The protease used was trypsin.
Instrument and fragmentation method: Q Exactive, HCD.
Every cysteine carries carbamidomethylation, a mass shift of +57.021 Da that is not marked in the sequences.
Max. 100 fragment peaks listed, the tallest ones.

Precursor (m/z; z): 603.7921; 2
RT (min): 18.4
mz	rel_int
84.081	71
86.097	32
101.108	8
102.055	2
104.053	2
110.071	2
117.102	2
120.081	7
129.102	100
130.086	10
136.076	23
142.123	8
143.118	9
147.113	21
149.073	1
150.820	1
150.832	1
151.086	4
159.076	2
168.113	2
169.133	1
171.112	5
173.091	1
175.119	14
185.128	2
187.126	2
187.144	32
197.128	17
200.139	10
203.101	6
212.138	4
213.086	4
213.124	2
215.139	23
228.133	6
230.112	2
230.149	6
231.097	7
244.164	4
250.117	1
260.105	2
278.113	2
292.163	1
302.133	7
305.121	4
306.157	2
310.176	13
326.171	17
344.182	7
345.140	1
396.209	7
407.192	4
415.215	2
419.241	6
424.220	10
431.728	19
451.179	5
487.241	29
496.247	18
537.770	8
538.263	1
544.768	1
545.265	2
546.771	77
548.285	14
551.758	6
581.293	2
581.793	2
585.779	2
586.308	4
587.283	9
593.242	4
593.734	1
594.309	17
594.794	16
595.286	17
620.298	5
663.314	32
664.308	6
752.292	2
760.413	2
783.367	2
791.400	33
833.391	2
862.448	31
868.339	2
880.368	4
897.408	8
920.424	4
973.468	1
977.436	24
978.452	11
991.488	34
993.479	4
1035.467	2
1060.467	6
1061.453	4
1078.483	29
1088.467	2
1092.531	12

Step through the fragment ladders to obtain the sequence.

Charge 2+ and m/z 603.7921 put the neutral mass of the precursor at 1205.570 Da.

y series (read from the C-terminus; start 19.018, water plus a proton):
y1 147.113: +128.095 = K
y2 310.176: +163.063 = Y
y3 424.220: +114.044 = N
y4 587.283: +163.063 = Y
y? 977.436: +390.153 = an unresolved gap
y? 1078.483: +101.047 = T
From the final y ion to the whole peptide (MH+): 128.09 = K

From a start of one proton (1.007), the b ions read from the N-terminal end:
b2 230.149: +229.142 = a gap (could be K + T, in either order)
b? 620.298: +390.149 = an unresolved gap
b? 783.367: +163.069 = Y
b? 897.408: +114.041 = N
b? 1060.467: +163.059 = Y
Last b -> MH+ - H2O (whole peptide): 128.10 = K

Together the steps give KT(390.149 Da)YNYK, with each open stretch written as its mass.

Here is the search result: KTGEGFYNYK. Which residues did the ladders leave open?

- GEGF: calculated 390.154, observed 390.149
Whole peptide: calculated 1205.572 Da, measured 1205.570.

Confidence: very strong
Assigned peaks: 129.102 is y1-H2O; 84.081 is Imm-K-NH3; 1078.483 is y9; 977.436 is y8; 136.076 is Imm-Y; 147.113 is y1; 595.286 is precursor-NH3++; 310.176 is y2; 424.220 is y3; 130.086 is y1-NH3; 587.283 is y4; 897.408 is b8; 101.108 is a1; 120.081 is Imm-F; 1060.467 is b9; 230.149 is b2; 620.298 is b6; 1061.453 is y9-NH3; 212.138 is b2-H2O; 407.192 is y3-NH3; 783.367 is b7; 102.055 is Imm-E; 213.124 is b2-NH3; 345.140 is TGEG internal; 292.163 is y2-H2O
Apparently also in the isolation window: ITEAKDELMR (2+, m/z 603.31): 175.119 is y1; 215.139 is b2; 306.157 is y2; 344.182 is b3; 415.215 is b4; 419.241 is y3; 548.285 is y4; 663.314 is y5; 862.448 is y7; 991.488 is y8; 1092.531 is y9